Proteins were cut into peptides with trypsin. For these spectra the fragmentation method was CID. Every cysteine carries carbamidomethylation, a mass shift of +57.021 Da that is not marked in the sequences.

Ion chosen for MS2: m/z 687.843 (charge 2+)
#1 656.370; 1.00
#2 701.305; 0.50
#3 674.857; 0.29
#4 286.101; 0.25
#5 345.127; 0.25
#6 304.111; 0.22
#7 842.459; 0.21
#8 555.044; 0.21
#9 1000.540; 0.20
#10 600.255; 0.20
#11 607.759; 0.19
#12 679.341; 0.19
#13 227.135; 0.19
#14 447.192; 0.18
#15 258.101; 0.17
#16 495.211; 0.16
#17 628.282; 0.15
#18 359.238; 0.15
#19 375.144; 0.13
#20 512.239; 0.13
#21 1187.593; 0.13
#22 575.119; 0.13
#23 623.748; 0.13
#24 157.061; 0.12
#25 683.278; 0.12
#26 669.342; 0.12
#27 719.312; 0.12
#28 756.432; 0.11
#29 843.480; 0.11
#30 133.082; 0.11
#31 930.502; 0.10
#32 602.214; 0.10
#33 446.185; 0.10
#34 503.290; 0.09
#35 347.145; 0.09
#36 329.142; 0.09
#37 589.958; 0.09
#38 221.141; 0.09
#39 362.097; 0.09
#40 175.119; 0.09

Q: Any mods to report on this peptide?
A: The answer is no.

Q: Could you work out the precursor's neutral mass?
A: 1373.671 Da. Working: subtract the proton mass 1.00728 from the m/z, then multiply by 2.

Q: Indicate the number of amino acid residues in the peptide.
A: 14 residues in total.

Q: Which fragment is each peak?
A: y1 at 175.12, y3 at 359.24, y6 at 656.37, y8 at 842.46, y10 at 1000.54, b3 at 304.11, b4 at 375.14, b5 at 446.19, b8 at 719.31, b3-H2O at 286.10, b8-H2O at 701.31, p-NH3++ at 679.34

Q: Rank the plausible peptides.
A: TSDAASSVPAEALR [very strong, 99%]

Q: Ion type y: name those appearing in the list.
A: y1, y3, y6, y8 and y10.

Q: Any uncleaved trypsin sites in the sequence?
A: No missed sites.

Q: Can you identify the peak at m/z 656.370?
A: Identity of m/z 656.370: y6 - the last 6 residues (PAEALR), charge 1+.